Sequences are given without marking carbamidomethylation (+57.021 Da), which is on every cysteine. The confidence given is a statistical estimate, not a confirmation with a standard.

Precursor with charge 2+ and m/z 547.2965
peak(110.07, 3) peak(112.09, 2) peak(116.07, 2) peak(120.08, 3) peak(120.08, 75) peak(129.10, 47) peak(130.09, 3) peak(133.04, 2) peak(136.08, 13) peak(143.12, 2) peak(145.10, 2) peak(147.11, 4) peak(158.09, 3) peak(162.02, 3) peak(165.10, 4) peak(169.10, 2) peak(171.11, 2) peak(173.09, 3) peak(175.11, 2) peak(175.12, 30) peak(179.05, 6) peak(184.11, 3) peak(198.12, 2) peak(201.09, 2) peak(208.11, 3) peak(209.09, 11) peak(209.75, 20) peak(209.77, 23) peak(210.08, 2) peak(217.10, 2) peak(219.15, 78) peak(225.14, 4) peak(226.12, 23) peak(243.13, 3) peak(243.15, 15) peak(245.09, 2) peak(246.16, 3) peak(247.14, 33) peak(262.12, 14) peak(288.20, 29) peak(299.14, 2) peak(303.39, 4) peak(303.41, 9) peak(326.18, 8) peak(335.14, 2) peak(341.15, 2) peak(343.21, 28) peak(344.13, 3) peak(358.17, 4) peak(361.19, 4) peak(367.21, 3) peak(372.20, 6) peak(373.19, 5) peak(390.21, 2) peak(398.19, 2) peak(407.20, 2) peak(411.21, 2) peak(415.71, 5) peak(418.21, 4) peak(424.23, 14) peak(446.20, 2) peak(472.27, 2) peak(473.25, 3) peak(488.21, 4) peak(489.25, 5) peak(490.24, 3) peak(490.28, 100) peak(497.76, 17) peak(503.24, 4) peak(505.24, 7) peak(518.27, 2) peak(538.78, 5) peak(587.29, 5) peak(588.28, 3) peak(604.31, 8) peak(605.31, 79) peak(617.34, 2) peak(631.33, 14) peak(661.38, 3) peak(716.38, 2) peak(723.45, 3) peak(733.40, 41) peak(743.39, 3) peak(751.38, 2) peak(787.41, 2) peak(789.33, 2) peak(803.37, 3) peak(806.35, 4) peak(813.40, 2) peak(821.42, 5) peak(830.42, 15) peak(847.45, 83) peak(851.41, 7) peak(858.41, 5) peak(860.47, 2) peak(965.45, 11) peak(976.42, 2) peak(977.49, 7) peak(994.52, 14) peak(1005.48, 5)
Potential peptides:
  VFNKDFPAR (confident)
Formula: C51H76N14O13
Matched intensity: 67%
Bond coverage: 8 of 8
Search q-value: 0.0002
From protein: RutC family protein UK114 (UK114, Q9V3W0)
Position in protein: 99-107
Organism: Drosophila melanogaster
Measured neutral mass: 1092.578 Da
Fragment matches: 112.09 immonium R-NH3 | 120.08 immonium F | 158.09 y1-NH3 | 169.10 int PA | 175.12 y1 | 219.15 a2 | 243.15 int NK | 246.16 y2 | 247.14 b2 | 262.12 int FN | 326.18 y3-NH3 | 343.21 y3 | 358.17 int NKD | 361.19 b3 | 367.21 y6++ | 390.21 int FNK | 415.71 b7-H2O++ | 424.23 y7++ | 472.27 y4-H2O | 473.25 y4-NH3 | 489.25 y8-NH3++ | 490.28 y4 | 497.76 y8++ | 505.24 int FNKD | 538.78 parent-NH3++ | 587.29 b5-NH3 | 588.28 y5-NH3 | 604.31 b5 | 605.31 y5 | 716.38 y6-NH3 | 733.40 y6 | 751.38 b6 | 830.42 b7-H2O | 847.45 y7 | 977.49 y8-NH3 | 994.52 y8

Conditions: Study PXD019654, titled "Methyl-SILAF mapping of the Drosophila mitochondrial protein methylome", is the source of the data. The analysed material came from Drosophila melanogaster. Protease: trypsin. MS/MS fragmentation: HCD.